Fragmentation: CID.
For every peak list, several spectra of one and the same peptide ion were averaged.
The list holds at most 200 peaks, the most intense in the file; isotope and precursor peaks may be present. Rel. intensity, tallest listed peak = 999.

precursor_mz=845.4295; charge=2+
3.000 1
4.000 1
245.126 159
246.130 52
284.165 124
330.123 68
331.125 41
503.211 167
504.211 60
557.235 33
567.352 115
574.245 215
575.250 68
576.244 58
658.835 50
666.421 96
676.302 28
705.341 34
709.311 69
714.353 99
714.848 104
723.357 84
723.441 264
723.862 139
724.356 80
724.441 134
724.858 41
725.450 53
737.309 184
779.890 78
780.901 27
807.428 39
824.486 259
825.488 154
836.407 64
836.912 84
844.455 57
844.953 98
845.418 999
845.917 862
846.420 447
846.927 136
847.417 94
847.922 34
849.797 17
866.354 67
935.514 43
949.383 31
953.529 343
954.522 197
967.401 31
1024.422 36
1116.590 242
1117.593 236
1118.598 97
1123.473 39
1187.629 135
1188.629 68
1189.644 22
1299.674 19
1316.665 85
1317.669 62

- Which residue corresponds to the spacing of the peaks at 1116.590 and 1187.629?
  A residue mass of 71.037, that of alanine (A), matches the observed gap of 71.039.

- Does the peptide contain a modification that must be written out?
  The answer is no.

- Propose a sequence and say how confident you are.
  MLEEAYETGVGILHK, probability 99%

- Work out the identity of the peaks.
  845.418 (parent++) | 845.917 (parent++ isotope) | 846.420 (parent++ 2nd isotope) | 953.529 (y9) | 723.441 (y7) | 824.486 (y8) | 1116.590 (y10) | 1117.593 (y10 isotope) | 574.245 (b5) | 954.522 (y9 isotope) | 737.309 (b6) | 503.211 (b4) | 245.126 (b2) | 825.488 (y8 isotope) | 723.862 (y13++ isotope) | 846.927 (parent++ 3rd isotope) | 1187.629 (y11) | 724.441 (y7 isotope) | 284.165 (y2) | 567.352 (y5) | 714.848 (y13-NH3++) | 714.353 (y13-H2O++) | 1118.598 (y10 2nd isotope) | 666.421 (y6) | 1316.665 (y12) | 723.357 (y13++) | 836.912 (parent-NH3++) | 724.356 (y13++ 2nd isotope) | 779.890 (y14++) | 709.311 (a6) | 575.250 (b5 isotope) | 1188.629 (y11 isotope) | 330.123 (int. EEA) | 866.354 (b7) | 836.407 (parent-H2O++) | 1317.669 (y12 isotope) | 504.211 (b4 isotope) | 725.450 (y7 2nd isotope) | 246.130 (b2 isotope) | 658.835 (y12++) | 935.514 (y9-H2O) | 724.858 (y13++ 3rd isotope) | 1123.473 (b10) | 1024.422 (b9) | 949.383 (b8-H2O) | 967.401 (b8) | 1189.644 (y11 2nd isotope)

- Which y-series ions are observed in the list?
  y2, y5, y6, y7, y8, y9, y10, y11, y12, y13 and y14.